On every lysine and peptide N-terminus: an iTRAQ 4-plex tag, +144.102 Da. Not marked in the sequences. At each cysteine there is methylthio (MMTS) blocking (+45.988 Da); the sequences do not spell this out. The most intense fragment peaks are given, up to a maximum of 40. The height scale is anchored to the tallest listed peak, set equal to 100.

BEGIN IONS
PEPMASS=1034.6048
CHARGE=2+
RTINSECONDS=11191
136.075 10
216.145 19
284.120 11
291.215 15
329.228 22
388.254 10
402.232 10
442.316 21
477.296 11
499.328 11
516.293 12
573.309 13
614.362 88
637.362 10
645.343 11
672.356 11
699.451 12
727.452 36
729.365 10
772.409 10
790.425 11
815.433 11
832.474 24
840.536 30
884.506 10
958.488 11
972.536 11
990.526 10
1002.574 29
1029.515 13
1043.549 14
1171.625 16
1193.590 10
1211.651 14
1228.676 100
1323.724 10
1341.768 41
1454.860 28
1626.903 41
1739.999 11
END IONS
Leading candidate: ALLGDILPEGLPFSVINR
Conf.: confident, 99%
Chemical formula: C93[13C]3H158N23[15N]O26 | Calculated mass: 2067.1850 Da | Precursor error: +4.9 ppm | Explained intensity: 69% | Bonds covered: 9 of 17 | From protein: DNA-directed RNA polymerase subunit beta' (rpoC, A0A179B8W5) | Protein positions: 564-581 | Species: Acidithiobacillus ferrooxidans | Residues whose order the peaks leave open: P8-E9, G10-L11, P12-R18
Peak identities: 832.474 [y7] | 1002.574 [y9] | 1228.676 [y11] | 1341.768 [y12] | 1454.860 [y13] | 1626.903 [y15] | 1739.999 [y16] | 216.145 [b1] | 329.228 [b2] | 442.316 [b3] | 499.328 [b4] | 614.362 [b5] | 727.452 [b6] | 840.536 [b7] | 815.433 [y7-NH3] | 1211.651 [y11-NH3] | 1323.724 [y12-H2O] | 699.451 [a6]

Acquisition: organism=Acidithiobacillus ferrooxidans ATCC 53993. Recorded for this sample: strain: ATCC 53993; material: cells; itraq mix: control (114), adapted to 100 mM CdSO4 (115), 60 min shock in 75 mM CdSO4 (116). Digestion: trypsin. The mass spectrometer was TripleTOF 5600.